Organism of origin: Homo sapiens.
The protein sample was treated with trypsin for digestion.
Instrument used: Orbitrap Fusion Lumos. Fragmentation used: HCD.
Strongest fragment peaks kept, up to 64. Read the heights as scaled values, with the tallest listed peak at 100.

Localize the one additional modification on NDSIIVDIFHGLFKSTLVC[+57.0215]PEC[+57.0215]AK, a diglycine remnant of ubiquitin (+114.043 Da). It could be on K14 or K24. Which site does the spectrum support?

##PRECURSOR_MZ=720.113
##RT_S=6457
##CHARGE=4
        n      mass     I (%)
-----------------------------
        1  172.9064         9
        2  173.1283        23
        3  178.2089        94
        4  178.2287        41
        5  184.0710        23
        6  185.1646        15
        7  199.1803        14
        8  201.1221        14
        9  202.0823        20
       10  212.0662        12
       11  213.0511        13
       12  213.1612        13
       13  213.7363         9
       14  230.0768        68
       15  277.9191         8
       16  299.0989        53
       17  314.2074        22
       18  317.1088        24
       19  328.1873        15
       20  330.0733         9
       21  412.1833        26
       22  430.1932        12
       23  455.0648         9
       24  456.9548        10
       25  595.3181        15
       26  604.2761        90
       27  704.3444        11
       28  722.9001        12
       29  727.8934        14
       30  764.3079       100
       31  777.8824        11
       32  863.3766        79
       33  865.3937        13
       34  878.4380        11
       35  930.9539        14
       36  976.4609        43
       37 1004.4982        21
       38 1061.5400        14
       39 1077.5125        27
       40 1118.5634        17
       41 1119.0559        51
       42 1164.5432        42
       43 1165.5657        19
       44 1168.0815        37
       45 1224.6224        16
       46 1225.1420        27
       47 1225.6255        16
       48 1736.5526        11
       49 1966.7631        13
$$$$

K14 fits y5 at 604.2761, y6 at 764.3079 and y7 at 863.3766; the alternative, K24, fails to. The site is K14: NDSIIVDIFHGLFK[+114.0429]STLVC[+57.0215]PEC[+57.0215]AK.

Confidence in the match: secure
Matched peaks: 604.2761: y5 | 764.3079: y6 | 863.3766: y7 | 976.4609: y8 | 1077.5125: y9 | 1164.5432: y10 | 930.9539: y15++ | 1004.4982: y16++ | 1118.5634: y18++ | 1168.0815: y19++ | 1224.6224: y20++ | 230.0768: b2 | 317.1088: b3 | 430.1932: b4 | 201.1221: y2-NH3 | 212.0662: b2-H2O | 213.0511: b2-NH3 | 299.0989: b3-H2O | 412.1833: b4-H2O | 202.0823: a2 | 185.1646: int IV-CO | 213.1612: int IV | 314.2074: int SII | 328.1873: int IVD